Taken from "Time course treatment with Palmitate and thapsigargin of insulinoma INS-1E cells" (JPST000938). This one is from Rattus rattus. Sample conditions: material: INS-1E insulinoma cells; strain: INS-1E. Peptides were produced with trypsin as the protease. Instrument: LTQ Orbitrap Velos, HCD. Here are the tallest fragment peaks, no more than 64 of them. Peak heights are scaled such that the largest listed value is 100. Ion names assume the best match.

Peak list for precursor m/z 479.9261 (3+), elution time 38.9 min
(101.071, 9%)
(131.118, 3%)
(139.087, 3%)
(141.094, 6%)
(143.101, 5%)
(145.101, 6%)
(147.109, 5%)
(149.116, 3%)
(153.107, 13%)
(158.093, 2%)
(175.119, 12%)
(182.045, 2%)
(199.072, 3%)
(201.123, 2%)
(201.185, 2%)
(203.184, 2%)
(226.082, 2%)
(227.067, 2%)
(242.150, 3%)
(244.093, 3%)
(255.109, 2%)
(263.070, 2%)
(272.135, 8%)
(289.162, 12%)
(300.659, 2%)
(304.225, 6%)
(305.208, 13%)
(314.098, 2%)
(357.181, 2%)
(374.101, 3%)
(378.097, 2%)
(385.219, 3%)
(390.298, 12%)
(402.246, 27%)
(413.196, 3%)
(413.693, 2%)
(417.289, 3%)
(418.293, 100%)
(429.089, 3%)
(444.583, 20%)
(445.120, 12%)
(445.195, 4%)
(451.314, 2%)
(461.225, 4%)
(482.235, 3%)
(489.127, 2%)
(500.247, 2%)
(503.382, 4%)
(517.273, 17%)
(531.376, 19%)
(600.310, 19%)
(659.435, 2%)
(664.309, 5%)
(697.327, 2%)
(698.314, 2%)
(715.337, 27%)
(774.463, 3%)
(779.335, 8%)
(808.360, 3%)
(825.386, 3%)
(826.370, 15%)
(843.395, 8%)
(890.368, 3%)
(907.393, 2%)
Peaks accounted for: 101.071 (immonium Q), 158.093 (y1-NH3+), 175.119 (y1+), 242.150 (internal LQ), 244.093 (internal QD), 263.070 (internal DM(ox)), 272.135 (y2-NH3+), 289.162 (y2+), 305.208 (tag ion), 357.181 (internal LQD), 378.097 (internal DM(ox)D), 385.219 (y3-NH3+), 390.298 (a1+), 402.246 (y3+), 418.293 (b1+), 445.195 (y7-H2O++), 500.247 (y4-NH3+), 503.382 (a2+), 517.273 (y4+), 531.376 (b2+), 600.310 (y5-CH4SO+), 659.435 (b3+), 664.309 (y5+), 715.337 (y6-CH4SO+), 774.463 (b4+), 779.335 (y6+), 843.395 (y7-CH4SO+), 890.368 (y7-NH3+), 907.393 (y7+)
First choice: (itraq8)-LLQDM(ox)DINR
Probability correct: 99%
Mods: an iTRAQ 8-plex tag on the N-terminus and oxidation on M5 | Chemical formula: C53[13C]7H104N17[15N]O20S | Explained intensity: 68% | Measured neutral mass: 1436.756 Da